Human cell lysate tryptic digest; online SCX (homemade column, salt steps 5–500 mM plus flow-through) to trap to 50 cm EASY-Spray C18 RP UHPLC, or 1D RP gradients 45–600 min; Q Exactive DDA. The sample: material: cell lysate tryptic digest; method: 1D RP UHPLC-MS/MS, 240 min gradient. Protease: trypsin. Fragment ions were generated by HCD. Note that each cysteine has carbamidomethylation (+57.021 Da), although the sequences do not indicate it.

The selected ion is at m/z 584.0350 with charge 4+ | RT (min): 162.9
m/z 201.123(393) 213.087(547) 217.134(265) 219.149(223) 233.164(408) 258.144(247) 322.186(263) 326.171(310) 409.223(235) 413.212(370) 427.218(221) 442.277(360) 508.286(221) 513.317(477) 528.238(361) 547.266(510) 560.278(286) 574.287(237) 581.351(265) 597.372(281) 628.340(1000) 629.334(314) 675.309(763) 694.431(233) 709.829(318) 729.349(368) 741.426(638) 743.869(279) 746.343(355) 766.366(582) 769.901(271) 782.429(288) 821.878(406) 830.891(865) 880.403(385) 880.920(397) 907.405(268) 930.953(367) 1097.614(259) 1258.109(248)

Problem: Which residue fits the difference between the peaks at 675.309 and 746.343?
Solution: A gap of 71.034 fits alanine (A), residue mass 71.037.

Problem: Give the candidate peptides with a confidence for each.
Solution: FPDLTVELNRWDTAFDHEK [secure]

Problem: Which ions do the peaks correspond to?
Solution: 217.134 a(2), 258.144 y(2)-H2O, 326.171 internal PDL, 413.212 y(3), 427.218 internal PDLT, 528.238 y(4), 547.266 y(18)^4, 574.287 b(5), 675.309 y(5), 709.829 y(11)^2, 729.349 y(18)^3, 743.869 b(12)^2, 746.343 y(6), 766.366 y(12)^2, 821.878 y(13)-H2O^2, 830.891 y(13)^2, 930.953 y(15)^2